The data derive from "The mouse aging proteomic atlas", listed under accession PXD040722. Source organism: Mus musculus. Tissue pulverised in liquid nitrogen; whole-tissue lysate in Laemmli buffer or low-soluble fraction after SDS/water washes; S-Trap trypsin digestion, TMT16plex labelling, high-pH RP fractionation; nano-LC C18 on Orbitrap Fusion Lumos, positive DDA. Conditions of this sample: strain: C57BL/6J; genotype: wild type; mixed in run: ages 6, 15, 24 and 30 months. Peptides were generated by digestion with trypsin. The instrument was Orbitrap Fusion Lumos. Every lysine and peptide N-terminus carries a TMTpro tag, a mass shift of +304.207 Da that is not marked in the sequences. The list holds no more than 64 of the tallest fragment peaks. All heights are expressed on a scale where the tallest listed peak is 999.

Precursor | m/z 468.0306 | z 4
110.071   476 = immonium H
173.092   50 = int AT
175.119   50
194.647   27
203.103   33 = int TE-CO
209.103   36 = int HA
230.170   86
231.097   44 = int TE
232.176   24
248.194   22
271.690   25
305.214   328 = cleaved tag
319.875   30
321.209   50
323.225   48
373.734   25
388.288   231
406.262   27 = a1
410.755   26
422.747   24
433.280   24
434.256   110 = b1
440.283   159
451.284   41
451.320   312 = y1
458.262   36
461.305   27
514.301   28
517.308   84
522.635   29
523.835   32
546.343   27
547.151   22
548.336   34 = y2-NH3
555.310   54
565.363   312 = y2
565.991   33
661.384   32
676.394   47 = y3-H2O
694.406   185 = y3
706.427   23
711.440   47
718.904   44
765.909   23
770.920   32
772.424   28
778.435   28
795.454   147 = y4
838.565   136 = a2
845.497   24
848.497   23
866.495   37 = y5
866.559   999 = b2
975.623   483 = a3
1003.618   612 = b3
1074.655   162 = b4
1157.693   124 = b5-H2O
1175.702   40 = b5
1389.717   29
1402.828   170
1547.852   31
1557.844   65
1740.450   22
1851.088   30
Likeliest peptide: EKHATENK
Assignment confidence: 99%
Mods: only the fixed ones | Monoisotopic mass: 1868.0937 Da | Precursor error: -0.2 ppm | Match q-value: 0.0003 | Order not shown by the fragments: none